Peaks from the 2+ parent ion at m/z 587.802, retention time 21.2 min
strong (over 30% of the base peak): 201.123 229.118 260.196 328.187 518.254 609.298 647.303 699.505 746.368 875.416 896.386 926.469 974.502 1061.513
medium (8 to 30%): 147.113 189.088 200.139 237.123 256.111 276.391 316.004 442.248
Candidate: ISVEVENQEK
Match probability: 0.99
Could also be: none found
Mods: none; Elemental formula: C49H83N13O20; Share of listed intensity explained: 52%; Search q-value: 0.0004; Precursor neutral mass: 1173.589 Da
Fragment annotation:
  147.113 y1
  201.123 b2
  229.118 int(VE)
  328.187 int(VEV)
  518.254 y4
  647.303 y5
  746.368 y6
  875.416 y7
  1061.513 y9

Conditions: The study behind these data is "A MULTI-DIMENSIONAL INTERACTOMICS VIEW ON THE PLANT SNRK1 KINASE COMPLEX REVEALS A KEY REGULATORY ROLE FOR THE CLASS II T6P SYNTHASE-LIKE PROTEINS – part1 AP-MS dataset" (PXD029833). Biological source: Arabidopsis thaliana. Cleavage enzyme: trypsin.